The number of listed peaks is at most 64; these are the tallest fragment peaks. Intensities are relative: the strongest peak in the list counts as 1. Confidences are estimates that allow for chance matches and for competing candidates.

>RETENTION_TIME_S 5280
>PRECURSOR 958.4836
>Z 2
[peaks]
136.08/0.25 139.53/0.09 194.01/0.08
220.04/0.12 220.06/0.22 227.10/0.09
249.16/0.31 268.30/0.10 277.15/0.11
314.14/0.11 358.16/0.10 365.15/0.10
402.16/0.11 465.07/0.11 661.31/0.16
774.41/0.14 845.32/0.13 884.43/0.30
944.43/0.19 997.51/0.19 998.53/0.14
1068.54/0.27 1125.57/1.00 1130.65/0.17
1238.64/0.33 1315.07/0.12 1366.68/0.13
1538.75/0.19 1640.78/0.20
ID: YITGDQLGALYQD(+57.02)FVR, probability 35%
Fragment annotation:
y6 884.43
y7 997.51
y8 1068.54
y9 1125.57
y10 1238.64
y11 1366.68
y13 1538.75
b2 277.15
a2 249.16
internal-TGDQ 402.16
Imm-Y 136.08

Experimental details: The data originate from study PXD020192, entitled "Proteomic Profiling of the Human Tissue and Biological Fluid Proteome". Species: Homo sapiens. Experimental condition: material: frontal cortex; clinical group: normal. Digestion was done with trypsin. Acquisition: HCD on Q Exactive HF.